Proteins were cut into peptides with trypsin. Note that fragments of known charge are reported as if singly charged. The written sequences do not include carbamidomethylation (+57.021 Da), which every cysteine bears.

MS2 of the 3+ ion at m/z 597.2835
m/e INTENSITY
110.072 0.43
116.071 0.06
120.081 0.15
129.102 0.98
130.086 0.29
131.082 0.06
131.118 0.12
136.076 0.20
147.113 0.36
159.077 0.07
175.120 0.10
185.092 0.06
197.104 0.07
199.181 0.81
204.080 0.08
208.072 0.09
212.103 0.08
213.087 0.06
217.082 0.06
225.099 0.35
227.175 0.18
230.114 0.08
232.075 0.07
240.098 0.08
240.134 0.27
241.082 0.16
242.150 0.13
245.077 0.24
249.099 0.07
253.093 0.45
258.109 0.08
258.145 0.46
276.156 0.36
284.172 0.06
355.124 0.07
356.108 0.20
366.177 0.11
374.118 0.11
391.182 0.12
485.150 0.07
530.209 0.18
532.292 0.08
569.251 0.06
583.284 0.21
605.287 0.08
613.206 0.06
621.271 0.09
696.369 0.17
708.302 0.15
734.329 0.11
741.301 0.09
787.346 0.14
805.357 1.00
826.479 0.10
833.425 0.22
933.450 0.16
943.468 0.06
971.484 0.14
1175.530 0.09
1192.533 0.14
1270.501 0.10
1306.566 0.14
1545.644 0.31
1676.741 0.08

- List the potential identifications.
  ILQEDEEKPSTEDEK 99%

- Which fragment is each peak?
  - 129.102: y1-18
- 130.086: y1-17
- 147.113: y1
- 199.181: a2
- 227.175: b2
- 258.145: y2-18
- 276.156: y2
- 356.108: int. EDE-18
- 374.118: int. EDE
- 391.182: y3
- 530.209: int. PSTED
- 621.271: y5
- 708.302: y6
- 787.346: y7-18
- 805.357: y7
- 933.450: y8
- 1306.566: y11
- 1545.644: y13-18
- 1676.741: y14

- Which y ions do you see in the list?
  y1, y2, y3, y5, y6, y7, y8, y11 and y14.

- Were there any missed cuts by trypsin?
  None present.

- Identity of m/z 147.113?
  The annotation at m/z 147.113 is y1, which stands for the last residue (K), charge 1+.